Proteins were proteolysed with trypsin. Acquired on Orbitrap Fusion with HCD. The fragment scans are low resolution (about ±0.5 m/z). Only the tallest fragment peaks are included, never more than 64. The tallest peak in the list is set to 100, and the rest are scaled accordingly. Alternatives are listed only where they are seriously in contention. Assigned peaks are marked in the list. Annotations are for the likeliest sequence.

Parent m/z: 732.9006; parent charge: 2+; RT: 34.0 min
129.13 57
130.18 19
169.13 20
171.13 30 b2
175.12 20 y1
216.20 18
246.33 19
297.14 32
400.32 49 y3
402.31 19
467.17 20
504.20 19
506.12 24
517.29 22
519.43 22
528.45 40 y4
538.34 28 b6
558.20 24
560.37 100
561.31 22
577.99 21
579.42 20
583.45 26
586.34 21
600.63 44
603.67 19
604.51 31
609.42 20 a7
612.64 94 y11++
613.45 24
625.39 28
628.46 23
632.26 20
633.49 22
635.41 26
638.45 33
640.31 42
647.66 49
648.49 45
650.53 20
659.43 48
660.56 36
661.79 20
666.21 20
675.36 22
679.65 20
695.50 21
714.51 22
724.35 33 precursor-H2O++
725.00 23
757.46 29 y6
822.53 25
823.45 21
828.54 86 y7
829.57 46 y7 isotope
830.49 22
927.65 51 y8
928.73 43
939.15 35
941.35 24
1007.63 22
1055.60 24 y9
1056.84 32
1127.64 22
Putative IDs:
  VAAPAQVAQTQPQR (confidence 99%)
Chemical formula: C62H105N21O20; Intensity explained: 28%; Cleavages seen: 9 of 13; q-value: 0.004; Measured neutral mass: 1463.787 Da; Specificity: one end was not made by the enzyme